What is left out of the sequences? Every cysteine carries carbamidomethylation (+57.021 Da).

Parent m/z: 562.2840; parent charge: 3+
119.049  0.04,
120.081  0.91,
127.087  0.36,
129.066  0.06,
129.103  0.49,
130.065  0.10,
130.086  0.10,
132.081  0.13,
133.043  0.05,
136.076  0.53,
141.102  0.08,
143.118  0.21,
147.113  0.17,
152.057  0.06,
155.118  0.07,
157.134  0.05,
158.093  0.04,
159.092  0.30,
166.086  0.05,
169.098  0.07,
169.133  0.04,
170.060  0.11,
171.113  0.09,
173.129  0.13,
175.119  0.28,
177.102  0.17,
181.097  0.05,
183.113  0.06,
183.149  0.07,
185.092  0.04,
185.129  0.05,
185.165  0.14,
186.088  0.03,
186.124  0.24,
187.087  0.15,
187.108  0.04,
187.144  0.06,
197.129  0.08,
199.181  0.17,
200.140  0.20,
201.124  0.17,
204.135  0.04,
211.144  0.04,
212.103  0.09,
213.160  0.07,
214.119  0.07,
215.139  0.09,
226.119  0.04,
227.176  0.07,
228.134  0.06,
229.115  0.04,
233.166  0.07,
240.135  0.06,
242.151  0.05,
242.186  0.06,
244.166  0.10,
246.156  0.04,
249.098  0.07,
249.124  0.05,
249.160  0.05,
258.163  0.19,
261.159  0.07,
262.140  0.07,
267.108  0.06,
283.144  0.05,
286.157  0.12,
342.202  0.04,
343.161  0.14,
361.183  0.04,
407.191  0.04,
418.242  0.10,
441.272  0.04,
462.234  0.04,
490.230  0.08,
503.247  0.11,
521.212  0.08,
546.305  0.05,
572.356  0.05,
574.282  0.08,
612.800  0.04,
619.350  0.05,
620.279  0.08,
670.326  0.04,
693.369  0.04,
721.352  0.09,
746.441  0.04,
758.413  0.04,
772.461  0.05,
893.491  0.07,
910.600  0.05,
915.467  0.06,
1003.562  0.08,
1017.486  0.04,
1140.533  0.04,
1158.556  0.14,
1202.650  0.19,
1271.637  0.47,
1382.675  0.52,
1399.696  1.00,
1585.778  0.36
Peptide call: VWQLQDLSFQTAAR with a sodium ion in place of a proton (+21.982 Da) (unlocalised)
Confidence: highly likely, 90%
Organism: Mus musculus | Precursor neutral mass: 1683.830 Da
Peak identities:
ion	m/z
y1	175.119
y2	246.156
y4	418.242
y5	546.305
y6	693.369
y8	893.491
y10	1158.556
y11	1271.637
y12	1399.696
y13	1585.778
b2	286.157
y1-NH3	158.093
y10-H2O	1140.533
y12-NH3	1382.675
a2	258.163
F immonium	120.081
W immonium	159.092

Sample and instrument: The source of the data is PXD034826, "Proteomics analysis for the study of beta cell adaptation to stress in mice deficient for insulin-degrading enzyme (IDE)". The sample originates from Mus musculus. The sample: strain: NOD; material: pancreatic islets. The digest was prepared with trypsin. MS used: timsTOF. Charge deconvolution was applied to those fragments whose charge was readable.